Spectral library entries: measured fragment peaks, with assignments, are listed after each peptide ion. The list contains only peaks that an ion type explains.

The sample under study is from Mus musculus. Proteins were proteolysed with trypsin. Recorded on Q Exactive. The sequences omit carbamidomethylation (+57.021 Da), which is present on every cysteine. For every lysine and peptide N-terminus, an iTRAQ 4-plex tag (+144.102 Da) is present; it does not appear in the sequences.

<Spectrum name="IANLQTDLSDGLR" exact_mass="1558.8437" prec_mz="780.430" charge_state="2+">
<mz_array>101.071 112.087 145.109 158.093 175.119 201.123 230.199 242.150 258.193 328.197 345.224 373.171 415.282 443.274 460.251 528.366 556.360 660.369 684.415 876.439 900.490 987.478 1004.497 1005.504 1117.586 1302.659</mz_array>
<intensity_array>3 13 74 16 66 4 16 3 19 4 100 4 5 49 5 5 21 35 6 12 4 10 11 11 6 18</intensity_array>
<ann>"immonium Q" "immonium R-NH3" "whole tag" "y1-NH3" "y1" "internal LS" "a1" "internal LQ" "b1" "y3-NH3" "y3" "internal LSDG" "a3" "b3" "y4" "a4" "b4" "y6" "b5" "y8" "b7" "y9-NH3" "y9" "y9 isotope" "y10" "y12"</ann>
</Spectrum>
Posterior probability: 99%